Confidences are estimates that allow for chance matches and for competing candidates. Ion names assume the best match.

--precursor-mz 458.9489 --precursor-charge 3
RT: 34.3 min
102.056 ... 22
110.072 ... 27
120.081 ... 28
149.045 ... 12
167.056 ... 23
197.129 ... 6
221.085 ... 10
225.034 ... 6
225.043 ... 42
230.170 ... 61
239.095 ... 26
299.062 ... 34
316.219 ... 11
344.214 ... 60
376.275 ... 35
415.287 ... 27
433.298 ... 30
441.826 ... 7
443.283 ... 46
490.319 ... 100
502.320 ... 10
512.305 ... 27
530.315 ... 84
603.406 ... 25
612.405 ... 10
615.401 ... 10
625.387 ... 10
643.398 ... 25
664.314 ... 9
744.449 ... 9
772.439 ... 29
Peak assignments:
E immonium 102.056
cleaved tag 230.170
a1 316.219
b1 344.214
y1 376.275
a2 415.287
y2 433.298
b2 443.283
y3 490.319
a3 502.320
b3-H2O 512.305
b3 530.315
y4 603.406
a4 615.401
b4-H2O 625.387
b4 643.398
a5 744.449
b5 772.439
Best candidate: (+229.16)-NVSLELGGK(+229.16), high, 99%
Molecular formula: C55[13C]8H109N13[15N]2O18 | Precursor mass error: -2.6 ppm | Intensity explained: 72% | Bond coverage: 8 of 8 | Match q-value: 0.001 | Protein match: aldehyde dehydrogenase (NAD(+)) (aldh2.1, Q7SXU3) | Taxon: Danio rerio | Neutral mass: 1373.825 Da | Order taken from the database: none

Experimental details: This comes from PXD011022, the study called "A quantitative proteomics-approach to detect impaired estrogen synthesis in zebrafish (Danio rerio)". Species: Danio rerio. Sample conditions: material: liver; time: 21 days exposure. Protein digestion was performed with trypsin. Acquisition was done on Q Exactive.